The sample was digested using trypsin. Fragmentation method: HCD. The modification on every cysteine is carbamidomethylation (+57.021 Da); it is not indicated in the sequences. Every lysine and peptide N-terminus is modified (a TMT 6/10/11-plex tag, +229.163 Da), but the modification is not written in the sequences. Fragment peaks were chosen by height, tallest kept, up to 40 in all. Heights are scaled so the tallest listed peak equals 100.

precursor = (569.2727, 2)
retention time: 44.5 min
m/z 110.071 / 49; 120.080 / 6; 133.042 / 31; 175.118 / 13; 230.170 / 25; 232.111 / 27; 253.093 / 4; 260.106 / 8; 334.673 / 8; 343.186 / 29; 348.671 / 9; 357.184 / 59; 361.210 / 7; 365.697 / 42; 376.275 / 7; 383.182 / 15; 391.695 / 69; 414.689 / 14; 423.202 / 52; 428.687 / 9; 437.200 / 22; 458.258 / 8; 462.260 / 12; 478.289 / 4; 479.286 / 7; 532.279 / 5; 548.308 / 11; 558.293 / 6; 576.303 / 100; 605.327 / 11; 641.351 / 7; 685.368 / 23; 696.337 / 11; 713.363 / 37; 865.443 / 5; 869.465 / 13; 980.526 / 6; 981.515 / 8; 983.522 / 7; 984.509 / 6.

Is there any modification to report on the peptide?
Nope.

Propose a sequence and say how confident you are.
MTNHCVF, fairly high

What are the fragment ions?
ion	m/z
immonium H	110.071
immonium F	120.080
immonium C(cam)	133.042
intact tag	230.170
int(CV-CO)	232.111
int(CV)	260.106
b4-NH3++	348.671
b4++	357.184
b1	361.210
b5-NH3++	428.687
b5++	437.200
b2	462.260
a3	548.308
b3-H2O	558.293
b3	576.303
a4	685.368
b4-NH3	696.337
b4	713.363

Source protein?
eIF5-mimic protein 1 (BZW2, Q9Y6E2, Homo sapiens), residues 93 to 99 (not unique: other genes encoding it, 1).

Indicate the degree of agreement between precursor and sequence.
Since the calculated m/z is 569.2728, the error works out to -0.1 ppm.

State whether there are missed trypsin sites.
None were missed.